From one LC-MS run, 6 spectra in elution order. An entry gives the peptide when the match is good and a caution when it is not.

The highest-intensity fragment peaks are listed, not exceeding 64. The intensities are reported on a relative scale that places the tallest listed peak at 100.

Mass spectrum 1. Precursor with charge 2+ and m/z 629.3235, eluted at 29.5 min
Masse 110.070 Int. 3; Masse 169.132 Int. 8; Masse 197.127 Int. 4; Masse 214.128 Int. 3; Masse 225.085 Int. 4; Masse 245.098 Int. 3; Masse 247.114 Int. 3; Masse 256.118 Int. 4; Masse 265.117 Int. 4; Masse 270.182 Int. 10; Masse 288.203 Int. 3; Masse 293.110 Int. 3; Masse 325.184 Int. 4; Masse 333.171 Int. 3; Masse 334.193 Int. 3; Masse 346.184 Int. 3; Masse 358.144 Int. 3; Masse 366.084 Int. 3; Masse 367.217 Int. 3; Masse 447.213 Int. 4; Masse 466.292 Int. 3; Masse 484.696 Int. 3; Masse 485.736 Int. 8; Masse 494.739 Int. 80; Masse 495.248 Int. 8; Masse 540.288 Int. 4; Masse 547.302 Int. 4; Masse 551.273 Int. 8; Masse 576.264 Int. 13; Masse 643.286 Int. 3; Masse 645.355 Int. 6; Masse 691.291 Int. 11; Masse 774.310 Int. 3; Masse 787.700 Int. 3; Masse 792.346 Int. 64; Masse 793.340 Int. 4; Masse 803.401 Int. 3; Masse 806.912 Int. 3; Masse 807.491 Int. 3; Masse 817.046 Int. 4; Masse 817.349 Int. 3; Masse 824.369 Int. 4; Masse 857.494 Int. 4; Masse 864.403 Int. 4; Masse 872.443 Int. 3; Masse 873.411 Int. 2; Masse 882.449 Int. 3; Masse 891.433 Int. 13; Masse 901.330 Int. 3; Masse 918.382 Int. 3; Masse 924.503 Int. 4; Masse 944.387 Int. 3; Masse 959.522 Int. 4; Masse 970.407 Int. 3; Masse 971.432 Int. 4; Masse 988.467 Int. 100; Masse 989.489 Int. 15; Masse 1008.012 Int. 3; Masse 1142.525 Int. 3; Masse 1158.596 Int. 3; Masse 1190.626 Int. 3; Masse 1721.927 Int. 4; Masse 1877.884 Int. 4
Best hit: VGIPVTDENGTR
Match probability: 0.99
Fragment matches:
Masse 110.070 Int. 3 [?]; Masse 169.132 Int. 8 [PV-CO internal]; Masse 197.127 Int. 4 [PV internal]; Masse 214.128 Int. 3 [?]; Masse 225.085 Int. 4 [?]; Masse 245.098 Int. 3 [?]; Masse 247.114 Int. 3 [?]; Masse 256.118 Int. 4 [?]; Masse 265.117 Int. 4 [?]; Masse 270.182 Int. 10 [b3]; Masse 288.203 Int. 3 [?]; Masse 293.110 Int. 3 [?]; Masse 325.184 Int. 4 [?]; Masse 333.171 Int. 3 [?]; Masse 334.193 Int. 3 [?]; Masse 346.184 Int. 3 [?]; Masse 358.144 Int. 3 [?]; Masse 366.084 Int. 3 [?]; Masse 367.217 Int. 3 [?]; Masse 447.213 Int. 4 [?]; Masse 466.292 Int. 3 [?]; Masse 484.696 Int. 3 [?]; Masse 485.736 Int. 8 [y9-H2O++]; Masse 494.739 Int. 80 [y9++]; Masse 495.248 Int. 8 [?]; Masse 540.288 Int. 4 [?]; Masse 547.302 Int. 4 [?]; Masse 551.273 Int. 8 [y10++]; Masse 576.264 Int. 13 [y5]; Masse 643.286 Int. 3 [?]; Masse 645.355 Int. 6 [?]; Masse 691.291 Int. 11 [y6]; Masse 774.310 Int. 3 [?]; Masse 787.700 Int. 3 [?]; Masse 792.346 Int. 64 [y7]; Masse 793.340 Int. 4 [?]; Masse 803.401 Int. 3 [?]; Masse 806.912 Int. 3 [?]; Masse 807.491 Int. 3 [?]; Masse 817.046 Int. 4 [?]; Masse 817.349 Int. 3 [?]; Masse 824.369 Int. 4 [?]; Masse 857.494 Int. 4 [?]; Masse 864.403 Int. 4 [?]; Masse 872.443 Int. 3 [?]; Masse 873.411 Int. 2 [y8-H2O]; Masse 882.449 Int. 3 [?]; Masse 891.433 Int. 13 [y8]; Masse 901.330 Int. 3 [?]; Masse 918.382 Int. 3 [?]; Masse 924.503 Int. 4 [?]; Masse 944.387 Int. 3 [?]; Masse 959.522 Int. 4 [?]; Masse 970.407 Int. 3 [?]; Masse 971.432 Int. 4 [y9-NH3]; Masse 988.467 Int. 100 [y9]; Masse 989.489 Int. 15 [?]; Masse 1008.012 Int. 3 [?]; Masse 1142.525 Int. 3 [?]; Masse 1158.596 Int. 3 [y11]; Masse 1190.626 Int. 3 [?]; Masse 1721.927 Int. 4 [?]; Masse 1877.884 Int. 4 [?]

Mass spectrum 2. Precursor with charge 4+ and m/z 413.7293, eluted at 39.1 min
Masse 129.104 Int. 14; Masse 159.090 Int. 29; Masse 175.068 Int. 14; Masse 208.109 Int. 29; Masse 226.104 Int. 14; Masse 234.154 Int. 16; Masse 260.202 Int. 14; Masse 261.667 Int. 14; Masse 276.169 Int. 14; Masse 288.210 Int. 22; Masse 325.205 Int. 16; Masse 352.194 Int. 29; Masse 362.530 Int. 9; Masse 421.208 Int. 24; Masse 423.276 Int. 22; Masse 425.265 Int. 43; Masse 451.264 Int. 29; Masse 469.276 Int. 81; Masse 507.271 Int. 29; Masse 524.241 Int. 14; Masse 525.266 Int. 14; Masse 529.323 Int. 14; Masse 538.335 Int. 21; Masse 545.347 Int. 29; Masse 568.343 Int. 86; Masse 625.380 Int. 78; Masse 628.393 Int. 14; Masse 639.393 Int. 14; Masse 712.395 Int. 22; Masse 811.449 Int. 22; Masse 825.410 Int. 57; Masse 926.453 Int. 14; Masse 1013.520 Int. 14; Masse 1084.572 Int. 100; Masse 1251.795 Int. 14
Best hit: KPGVSVASDWSIHLR
Match probability: 0.90
Fragment matches:
Masse 129.104 Int. 14 [?]; Masse 159.090 Int. 29 [imm(W)]; Masse 175.068 Int. 14 [?]; Masse 208.109 Int. 29 [?]; Masse 226.104 Int. 14 [?]; Masse 234.154 Int. 16 [?]; Masse 260.202 Int. 14 [?]; Masse 261.667 Int. 14 [?]; Masse 276.169 Int. 14 [?]; Masse 288.210 Int. 22 [?]; Masse 325.205 Int. 16 [?]; Masse 352.194 Int. 29 [?]; Masse 362.530 Int. 9 [?]; Masse 421.208 Int. 24 [?]; Masse 423.276 Int. 22 [?]; Masse 425.265 Int. 43 [y3]; Masse 451.264 Int. 29 [b5-H2O]; Masse 469.276 Int. 81 [b5]; Masse 507.271 Int. 29 [y8++]; Masse 524.241 Int. 14 [?]; Masse 525.266 Int. 14 [?]; Masse 529.323 Int. 14 [?]; Masse 538.335 Int. 21 [?]; Masse 545.347 Int. 29 [?]; Masse 568.343 Int. 86 [b6]; Masse 625.380 Int. 78 [y5]; Masse 628.393 Int. 14 [?]; Masse 639.393 Int. 14 [b7]; Masse 712.395 Int. 22 [?]; Masse 811.449 Int. 22 [y6]; Masse 825.410 Int. 57 [?]; Masse 926.453 Int. 14 [?]; Masse 1013.520 Int. 14 [y8]; Masse 1084.572 Int. 100 [y9]; Masse 1251.795 Int. 14 [?]

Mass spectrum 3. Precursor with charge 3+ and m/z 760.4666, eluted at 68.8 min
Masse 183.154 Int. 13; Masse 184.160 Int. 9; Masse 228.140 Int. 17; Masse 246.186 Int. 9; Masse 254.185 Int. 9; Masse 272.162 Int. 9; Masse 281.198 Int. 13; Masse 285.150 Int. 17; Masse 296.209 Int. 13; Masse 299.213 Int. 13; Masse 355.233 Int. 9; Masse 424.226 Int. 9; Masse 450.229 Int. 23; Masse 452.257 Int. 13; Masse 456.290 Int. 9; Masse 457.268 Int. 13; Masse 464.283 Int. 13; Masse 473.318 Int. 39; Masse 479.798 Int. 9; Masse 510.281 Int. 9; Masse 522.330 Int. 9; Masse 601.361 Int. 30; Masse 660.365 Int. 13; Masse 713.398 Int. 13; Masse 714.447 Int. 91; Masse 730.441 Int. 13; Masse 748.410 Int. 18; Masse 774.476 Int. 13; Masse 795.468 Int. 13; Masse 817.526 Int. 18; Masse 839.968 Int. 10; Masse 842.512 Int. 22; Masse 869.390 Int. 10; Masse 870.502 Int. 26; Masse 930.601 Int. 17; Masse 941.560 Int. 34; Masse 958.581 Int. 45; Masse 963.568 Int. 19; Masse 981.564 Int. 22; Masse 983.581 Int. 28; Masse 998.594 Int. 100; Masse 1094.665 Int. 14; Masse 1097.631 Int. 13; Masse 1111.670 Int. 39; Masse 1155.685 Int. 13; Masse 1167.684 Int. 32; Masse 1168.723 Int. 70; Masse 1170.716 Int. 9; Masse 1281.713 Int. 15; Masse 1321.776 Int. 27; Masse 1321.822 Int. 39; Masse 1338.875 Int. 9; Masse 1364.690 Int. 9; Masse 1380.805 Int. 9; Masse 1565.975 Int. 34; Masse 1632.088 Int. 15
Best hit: GKLPPGPTPLPIIGNILQINVK
Match probability: 0.90
Fragment matches:
Masse 183.154 Int. 13 [?]; Masse 184.160 Int. 9 [?]; Masse 228.140 Int. 17 [?]; Masse 246.186 Int. 9 [?]; Masse 254.185 Int. 9 [?]; Masse 272.162 Int. 9 [?]; Masse 281.198 Int. 13 [b3-H2O]; Masse 285.150 Int. 17 [?]; Masse 296.209 Int. 13 [?]; Masse 299.213 Int. 13 [b3]; Masse 355.233 Int. 9 [ILQ internal]; Masse 424.226 Int. 9 [?]; Masse 450.229 Int. 23 [?]; Masse 452.257 Int. 13 [?]; Masse 456.290 Int. 9 [y4-NH3]; Masse 457.268 Int. 13 [?]; Masse 464.283 Int. 13 [?]; Masse 473.318 Int. 39 [?]; Masse 479.798 Int. 9 [b10++]; Masse 510.281 Int. 9 [?]; Masse 522.330 Int. 9 [?]; Masse 601.361 Int. 30 [y5]; Masse 660.365 Int. 13 [?]; Masse 713.398 Int. 13 [?]; Masse 714.447 Int. 91 [y6]; Masse 730.441 Int. 13 [?]; Masse 748.410 Int. 18 [?]; Masse 774.476 Int. 13 [b16-H2O++]; Masse 795.468 Int. 13 [?]; Masse 817.526 Int. 18 [?]; Masse 839.968 Int. 10 [?]; Masse 842.512 Int. 22 [?]; Masse 869.390 Int. 10 [?]; Masse 870.502 Int. 26 [?]; Masse 930.601 Int. 17 [?]; Masse 941.560 Int. 34 [y8]; Masse 958.581 Int. 45 [b10]; Masse 963.568 Int. 19 [?]; Masse 981.564 Int. 22 [y9-NH3]; Masse 983.581 Int. 28 [?]; Masse 998.594 Int. 100 [y9]; Masse 1094.665 Int. 14 [y10-NH3]; Masse 1097.631 Int. 13 [?]; Masse 1111.670 Int. 39 [y10]; Masse 1155.685 Int. 13 [?]; Masse 1167.684 Int. 32 [?]; Masse 1168.723 Int. 70 [b12]; Masse 1170.716 Int. 9 [?]; Masse 1281.713 Int. 15 [?]; Masse 1321.776 Int. 27 [b14-NH3]; Masse 1321.822 Int. 39 [y12]; Masse 1338.875 Int. 9 [?]; Masse 1364.690 Int. 9 [?]; Masse 1380.805 Int. 9 [?]; Masse 1565.975 Int. 34 [?]; Masse 1632.088 Int. 15 [?]

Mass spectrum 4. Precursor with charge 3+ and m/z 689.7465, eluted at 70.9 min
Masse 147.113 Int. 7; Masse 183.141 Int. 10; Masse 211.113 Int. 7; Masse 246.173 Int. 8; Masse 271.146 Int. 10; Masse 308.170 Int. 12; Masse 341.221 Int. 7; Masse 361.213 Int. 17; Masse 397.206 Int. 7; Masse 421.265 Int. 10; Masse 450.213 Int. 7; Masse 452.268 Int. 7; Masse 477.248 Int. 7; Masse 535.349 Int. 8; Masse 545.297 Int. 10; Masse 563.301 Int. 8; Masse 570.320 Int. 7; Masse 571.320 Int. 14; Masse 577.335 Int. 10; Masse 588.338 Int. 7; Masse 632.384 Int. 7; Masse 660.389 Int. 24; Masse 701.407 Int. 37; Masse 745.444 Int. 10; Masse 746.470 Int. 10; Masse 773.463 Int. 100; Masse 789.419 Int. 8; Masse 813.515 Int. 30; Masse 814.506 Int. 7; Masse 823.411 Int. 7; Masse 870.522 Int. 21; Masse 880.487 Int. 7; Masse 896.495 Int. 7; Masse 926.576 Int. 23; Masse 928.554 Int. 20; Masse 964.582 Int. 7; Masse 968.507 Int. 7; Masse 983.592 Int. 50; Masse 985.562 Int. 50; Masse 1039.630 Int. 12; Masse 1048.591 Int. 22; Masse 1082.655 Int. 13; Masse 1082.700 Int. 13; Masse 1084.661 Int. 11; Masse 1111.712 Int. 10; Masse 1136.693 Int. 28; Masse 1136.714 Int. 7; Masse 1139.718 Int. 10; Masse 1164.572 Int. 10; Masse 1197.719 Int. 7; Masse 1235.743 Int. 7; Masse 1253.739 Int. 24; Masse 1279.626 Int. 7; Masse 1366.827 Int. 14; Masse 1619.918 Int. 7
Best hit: LPPGPTPLPIVGNILQVDVK
Match probability: 0.99
Fragment matches:
Masse 147.113 Int. 7 [y1]; Masse 183.141 Int. 10 [?]; Masse 211.113 Int. 7 [?]; Masse 246.173 Int. 8 [?]; Masse 271.146 Int. 10 [?]; Masse 308.170 Int. 12 [?]; Masse 341.221 Int. 7 [NIL internal]; Masse 361.213 Int. 17 [y3]; Masse 397.206 Int. 7 [?]; Masse 421.265 Int. 10 [?]; Masse 450.213 Int. 7 [?]; Masse 452.268 Int. 7 [?]; Masse 477.248 Int. 7 [?]; Masse 535.349 Int. 8 [?]; Masse 545.297 Int. 10 [?]; Masse 563.301 Int. 8 [?]; Masse 570.320 Int. 7 [y5-H2O]; Masse 571.320 Int. 14 [?]; Masse 577.335 Int. 10 [?]; Masse 588.338 Int. 7 [y5]; Masse 632.384 Int. 7 [?]; Masse 660.389 Int. 24 [?]; Masse 701.407 Int. 37 [y6]; Masse 745.444 Int. 10 [?]; Masse 746.470 Int. 10 [?]; Masse 773.463 Int. 100 [b8]; Masse 789.419 Int. 8 [?]; Masse 813.515 Int. 30 [?]; Masse 814.506 Int. 7 [y7]; Masse 823.411 Int. 7 [?]; Masse 870.522 Int. 21 [b9]; Masse 880.487 Int. 7 [?]; Masse 896.495 Int. 7 [?]; Masse 926.576 Int. 23 [?]; Masse 928.554 Int. 20 [y8]; Masse 964.582 Int. 7 [?]; Masse 968.507 Int. 7 [?]; Masse 983.592 Int. 50 [b10]; Masse 985.562 Int. 50 [y9]; Masse 1039.630 Int. 12 [?]; Masse 1048.591 Int. 22 [?]; Masse 1082.655 Int. 13 [b11]; Masse 1082.700 Int. 13 [?]; Masse 1084.661 Int. 11 [?]; Masse 1111.712 Int. 10 [?]; Masse 1136.693 Int. 28 [?]; Masse 1136.714 Int. 7 [?]; Masse 1139.718 Int. 10 [?]; Masse 1164.572 Int. 10 [?]; Masse 1197.719 Int. 7 [y11]; Masse 1235.743 Int. 7 [?]; Masse 1253.739 Int. 24 [b13]; Masse 1279.626 Int. 7 [?]; Masse 1366.827 Int. 14 [b14]; Masse 1619.918 Int. 7 [?]

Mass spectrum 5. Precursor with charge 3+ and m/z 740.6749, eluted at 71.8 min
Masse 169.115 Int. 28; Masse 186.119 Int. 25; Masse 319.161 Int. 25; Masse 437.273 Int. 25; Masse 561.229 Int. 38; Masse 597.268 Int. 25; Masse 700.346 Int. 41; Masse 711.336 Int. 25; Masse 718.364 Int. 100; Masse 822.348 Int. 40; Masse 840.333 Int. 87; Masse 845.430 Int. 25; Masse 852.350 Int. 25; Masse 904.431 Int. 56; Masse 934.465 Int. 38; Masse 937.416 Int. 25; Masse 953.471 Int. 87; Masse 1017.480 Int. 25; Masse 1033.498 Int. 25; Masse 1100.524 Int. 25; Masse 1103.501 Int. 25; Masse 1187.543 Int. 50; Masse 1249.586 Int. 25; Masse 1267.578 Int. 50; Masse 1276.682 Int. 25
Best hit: LHPDPGTWESFLENFMDGK
Match probability: 0.90
Fragment matches:
Masse 169.115 Int. 28 [?]; Masse 186.119 Int. 25 [?]; Masse 319.161 Int. 25 [y3]; Masse 437.273 Int. 25 [?]; Masse 561.229 Int. 38 [?]; Masse 597.268 Int. 25 [y5]; Masse 700.346 Int. 41 [b7-H2O]; Masse 711.336 Int. 25 [?]; Masse 718.364 Int. 100 [b7]; Masse 822.348 Int. 40 [y7-H2O]; Masse 840.333 Int. 87 [?]; Masse 845.430 Int. 25 [?]; Masse 852.350 Int. 25 [?]; Masse 904.431 Int. 56 [b8]; Masse 934.465 Int. 38 [?]; Masse 937.416 Int. 25 [?]; Masse 953.471 Int. 87 [?]; Masse 1017.480 Int. 25 [?]; Masse 1033.498 Int. 25 [?]; Masse 1100.524 Int. 25 [y9]; Masse 1103.501 Int. 25 [?]; Masse 1187.543 Int. 50 [y10]; Masse 1249.586 Int. 25 [b11-H2O]; Masse 1267.578 Int. 50 [b11]; Masse 1276.682 Int. 25 [?]

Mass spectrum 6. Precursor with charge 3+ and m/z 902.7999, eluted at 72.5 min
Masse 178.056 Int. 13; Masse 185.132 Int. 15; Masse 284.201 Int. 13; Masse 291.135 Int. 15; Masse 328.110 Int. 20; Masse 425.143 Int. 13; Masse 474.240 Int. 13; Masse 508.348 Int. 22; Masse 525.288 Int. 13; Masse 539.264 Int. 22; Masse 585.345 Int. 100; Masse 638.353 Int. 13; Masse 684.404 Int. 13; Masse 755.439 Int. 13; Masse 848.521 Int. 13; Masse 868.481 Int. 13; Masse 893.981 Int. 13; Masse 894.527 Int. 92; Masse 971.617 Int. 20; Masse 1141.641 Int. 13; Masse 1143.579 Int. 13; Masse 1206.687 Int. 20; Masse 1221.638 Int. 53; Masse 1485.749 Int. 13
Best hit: VLLSIC(cam)SLLC(cam)DPNPDDPLVPEIAR
Match probability: 0.60
Fragment matches:
Masse 178.056 Int. 13 [?]; Masse 185.132 Int. 15 [?]; Masse 284.201 Int. 13 [?]; Masse 291.135 Int. 15 [?]; Masse 328.110 Int. 20 [?]; Masse 425.143 Int. 13 [?]; Masse 474.240 Int. 13 [LSIC(cam) internal]; Masse 508.348 Int. 22 [b5-H2O]; Masse 525.288 Int. 13 [?]; Masse 539.264 Int. 22 [?]; Masse 585.345 Int. 100 [y5]; Masse 638.353 Int. 13 [?]; Masse 684.404 Int. 13 [y6]; Masse 755.439 Int. 13 [?]; Masse 848.521 Int. 13 [?]; Masse 868.481 Int. 13 [b8-H2O]; Masse 893.981 Int. 13 [?]; Masse 894.527 Int. 92 [y8]; Masse 971.617 Int. 20 [?]; Masse 1141.641 Int. 13 [?]; Masse 1143.579 Int. 13 [?]; Masse 1206.687 Int. 20 [?]; Masse 1221.638 Int. 53 [y11]; Masse 1485.749 Int. 13 [b13]

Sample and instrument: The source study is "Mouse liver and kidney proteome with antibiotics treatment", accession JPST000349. The specimen is from Mus musculus. The study asks how dysbiosis (altered gut flora, for example after antibiotic treatment) changes protein levels in mouse liver and kidney, focusing on drug-metabolizing enzymes and transporters relevant to pharmacokinetics. The sample was digested using trypsin. Analysis was carried out on TripleTOF 5600.